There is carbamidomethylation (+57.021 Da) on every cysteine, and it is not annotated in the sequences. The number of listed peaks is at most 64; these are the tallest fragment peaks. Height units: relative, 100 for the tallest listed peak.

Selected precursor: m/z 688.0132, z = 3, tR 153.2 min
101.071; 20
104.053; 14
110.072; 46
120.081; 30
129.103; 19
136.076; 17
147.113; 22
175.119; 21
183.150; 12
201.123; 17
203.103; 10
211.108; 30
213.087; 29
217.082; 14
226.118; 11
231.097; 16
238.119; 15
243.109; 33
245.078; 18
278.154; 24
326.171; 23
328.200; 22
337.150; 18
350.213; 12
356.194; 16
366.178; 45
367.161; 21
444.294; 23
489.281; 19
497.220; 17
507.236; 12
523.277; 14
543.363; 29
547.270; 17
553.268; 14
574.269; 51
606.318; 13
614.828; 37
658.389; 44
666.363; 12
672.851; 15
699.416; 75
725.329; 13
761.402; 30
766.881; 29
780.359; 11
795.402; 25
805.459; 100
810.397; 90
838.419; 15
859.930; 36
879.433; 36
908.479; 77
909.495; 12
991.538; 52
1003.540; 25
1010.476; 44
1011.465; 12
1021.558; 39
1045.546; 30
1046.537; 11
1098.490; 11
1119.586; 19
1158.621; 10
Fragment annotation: 175.119 [y1 +R], 553.268 [y4 +YSQ], 666.363 [y5 +I], 795.402 [y6 +E], 908.479 [y7 +L], 1045.546 [y8 +H], 523.277 [y8²⁺], 1158.621 [y9 +L], 672.851 [y11²⁺ +GE], 766.881 [y13²⁺ +GM], 810.397 [y14²⁺ +S], 859.930 [y15²⁺ +V], 231.097 [b2 +ET], 213.087 [b2-H2O], 326.171 [b3-H2O], 203.103 [a2], 101.071 [imm(Q)], 104.053 [imm(M)], 110.072 [imm(H)], 136.076 [imm(Y)]
Top candidate: ETIVSGMGELHLEIYSQR - 99%
Modifications: none
Elemental formula: C89H144N24O30S
Calculated monoisotopic mass: 2061.0201 Da
Backbone bonds with an ion: 12 of 17
Source protein: Elongation factor G, mitochondrial (GFM1, F1P0J0)
Position in protein: 477-494
Order not shown by the fragments: E1-T2, G6-M7, G8-E9, Y15-Q17
Probably co-isolated: AGNILFTLDGDIK/2 at m/z 688.88, with 147.113 [y1], 243.109 [b3], 356.194 [b4], 547.270 [y5], 761.402 [y7], 1021.558 [y9]

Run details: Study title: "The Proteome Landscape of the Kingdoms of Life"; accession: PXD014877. Sample conditions: organism: Gallus gallus; fraction: high-pH fraction 7. Peptides were generated by digestion with trypsin. The peptide ions were fragmented by HCD; the mass spectrometer was Q Exactive.